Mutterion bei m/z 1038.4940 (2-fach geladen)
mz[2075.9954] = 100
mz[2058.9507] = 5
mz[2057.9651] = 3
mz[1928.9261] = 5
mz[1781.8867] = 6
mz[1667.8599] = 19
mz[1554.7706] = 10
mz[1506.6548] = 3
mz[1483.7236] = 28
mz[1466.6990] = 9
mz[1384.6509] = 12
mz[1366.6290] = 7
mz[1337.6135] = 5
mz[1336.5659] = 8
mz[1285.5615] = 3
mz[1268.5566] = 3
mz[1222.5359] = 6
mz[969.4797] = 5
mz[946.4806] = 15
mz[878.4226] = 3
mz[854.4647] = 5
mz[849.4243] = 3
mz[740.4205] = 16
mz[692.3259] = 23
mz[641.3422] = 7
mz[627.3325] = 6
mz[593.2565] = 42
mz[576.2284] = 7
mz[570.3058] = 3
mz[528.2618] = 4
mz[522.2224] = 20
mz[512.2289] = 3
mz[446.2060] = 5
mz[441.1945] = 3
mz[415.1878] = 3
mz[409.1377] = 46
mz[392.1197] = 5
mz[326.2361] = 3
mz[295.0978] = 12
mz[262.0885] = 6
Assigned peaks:
295.0978,y2
409.1377,y3
522.2224,y4
593.2565,y5
692.3259,y6
878.4226,y8
1222.5359,y11
1336.5659,y12
1506.6548,y14
570.3058,b5
641.3422,b6
740.4205,b7
854.4647,b8
969.4797,b9
1384.6509,b13
1483.7236,b14
1554.7706,b15
1667.8599,b16
1781.8867,b17
1928.9261,b18
392.1197,y3-NH3
576.2284,y5-NH3
1268.5566,b12-NH3
1366.6290,b13-H2O
1466.6990,b14-NH3
446.2060,internal ALNM[Oxidation]
Top hit: LIVDEAVNDDNSVVALNM[Oxidation]E (confidence 99%)
Formula: C86H142N22O35S
Explained intensity: 66%
Measured neutral mass: 2074.973 Da
Specificity: one end was not made by the enzyme

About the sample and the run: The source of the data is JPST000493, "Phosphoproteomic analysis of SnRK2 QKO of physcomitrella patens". Proteolysis: trypsin. MS used: TripleTOF 5600.